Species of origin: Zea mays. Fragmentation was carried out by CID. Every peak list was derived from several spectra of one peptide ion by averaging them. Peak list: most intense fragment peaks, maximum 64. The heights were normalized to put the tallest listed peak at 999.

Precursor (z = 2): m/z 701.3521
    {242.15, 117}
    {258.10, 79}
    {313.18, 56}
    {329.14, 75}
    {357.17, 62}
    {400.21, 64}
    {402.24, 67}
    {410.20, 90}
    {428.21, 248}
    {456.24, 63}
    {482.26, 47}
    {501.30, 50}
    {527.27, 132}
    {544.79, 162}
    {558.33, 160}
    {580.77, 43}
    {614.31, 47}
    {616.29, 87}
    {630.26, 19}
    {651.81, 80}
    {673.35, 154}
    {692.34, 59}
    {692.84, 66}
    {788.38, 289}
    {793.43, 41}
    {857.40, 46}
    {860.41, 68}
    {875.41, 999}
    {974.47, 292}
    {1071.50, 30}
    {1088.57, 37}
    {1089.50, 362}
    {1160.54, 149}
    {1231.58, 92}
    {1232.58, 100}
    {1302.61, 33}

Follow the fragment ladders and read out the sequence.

Given a precursor m/z of 701.3521 and a charge of 2+, the neutral mass equals 1400.690 Da.

y ions in order from the C-terminus, measured from water plus a proton (19.018):
y? 402.24: +383.22 = unidentified residues
y? 501.30: +99.06 = V
y? 558.33: +57.03 = G
y? 673.35: +115.02 = D
y? 788.38: +115.03 = D
y? 875.41: +87.03 = S
y? 974.47: +99.06 = V
y? 1089.50: +115.03 = D
y? 1160.54: +71.04 = A
y? 1231.58: +71.04 = A
y? 1302.61: +71.03 = A
From the final y ion to the whole peptide (MH+): 99.09 = V

b ladder as read from the N-terminus, with a proton (1.007) as the base:
b? 242.15: +241.14 = tentatively L/I + Q, order unknown
b? 313.18: +71.03 = A
b? 428.21: +115.03 = D
b? 527.27: +99.06 = V
b? 614.31: +87.04 = S

Sequence with mass gaps: VAAADVSDDGV(383.22 Da).

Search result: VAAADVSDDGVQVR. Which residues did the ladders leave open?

383.22 Da is QVR, whose residues add up to 383.228.
Calculated mass 1400.690 Da; observed 1400.690 Da.

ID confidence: 99%
Fragment assignments: b(3) at 242.15, internal AAD at 258.10, b(4) at 313.18, internal AAAD at 329.14, internal AADV at 357.17, a(5) at 400.21, y(3) at 402.24, b(5)-18 at 410.20, b(5) at 428.21, y(4) at 501.30, b(6) at 527.27, y(5) at 558.33, y(11)(2+) at 580.77, b(7) at 614.31, y(12)(2+) at 616.29, y(13)(2+) at 651.81, y(6) at 673.35, precursor-18(2+) at 692.34, precursor-17(2+) at 692.84, y(7) at 788.38, y(8)-18 at 857.40, y(8) at 875.41, y(9) at 974.47, y(10)-18 at 1071.50, y(10) at 1089.50, y(11) at 1160.54, y(12) at 1231.58, y(12) 13C at 1232.58, y(13) at 1302.61